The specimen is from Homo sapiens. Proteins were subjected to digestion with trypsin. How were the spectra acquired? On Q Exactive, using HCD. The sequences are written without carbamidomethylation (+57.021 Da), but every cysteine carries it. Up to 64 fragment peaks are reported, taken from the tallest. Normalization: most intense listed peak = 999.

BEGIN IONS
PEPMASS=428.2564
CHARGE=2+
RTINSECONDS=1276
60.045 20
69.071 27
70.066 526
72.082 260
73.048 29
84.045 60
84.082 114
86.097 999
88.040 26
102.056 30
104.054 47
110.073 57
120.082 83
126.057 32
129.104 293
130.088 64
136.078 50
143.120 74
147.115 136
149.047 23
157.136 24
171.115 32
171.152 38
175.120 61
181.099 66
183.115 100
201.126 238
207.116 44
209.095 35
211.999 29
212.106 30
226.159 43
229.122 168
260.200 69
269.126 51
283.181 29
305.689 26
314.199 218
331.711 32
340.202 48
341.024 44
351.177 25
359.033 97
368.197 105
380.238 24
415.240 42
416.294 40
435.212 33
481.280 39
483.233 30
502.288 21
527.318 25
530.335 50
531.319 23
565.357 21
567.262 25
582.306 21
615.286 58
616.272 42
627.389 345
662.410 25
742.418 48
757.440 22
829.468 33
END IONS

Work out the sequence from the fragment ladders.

Given a precursor m/z of 428.2564 and a charge of 2+, the neutral mass equals 854.498 Da.

y series, read from the C-terminus, starting from water plus a proton (19.018):
y1 147.115: +128.097 = K
y2 260.200: +113.085 = L/I
y(n) 416.294: +156.094 = perhaps R, or G + V (order unknown)
y(n) 530.335: +114.041 = N
y(n) 627.389: +97.054 = P
y(n) 742.418: +115.029 = D
End of the y ladder to MH+: 113.09 = L/I

Partial sequence: LDPN{156.094}LK. Any L could be I.

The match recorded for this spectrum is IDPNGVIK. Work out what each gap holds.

Gap 156.094 -> GV (156.090)
The whole peptide comes to 854.486 Da, against 854.498 measured.

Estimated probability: 99%
Assignments:
m/z 70.066: imm P
m/z 72.082: imm V
m/z 84.082: imm K-NH3
m/z 86.097: imm L/I
m/z 88.040: imm D
m/z 129.104: y(1)-H2O
m/z 130.088: y(1)-NH3
m/z 147.115: y(1)
m/z 201.126: a(2)
m/z 212.106: PN internal
m/z 229.122: b(2)
m/z 260.200: y(2)
m/z 269.126: PNG internal
m/z 305.689: y(6)-NH3++
m/z 314.199: y(6)++
m/z 368.197: PNGV internal
m/z 416.294: y(4)
m/z 481.280: PNGVI internal
m/z 530.335: y(5)
m/z 627.389: y(6)
m/z 742.418: y(7)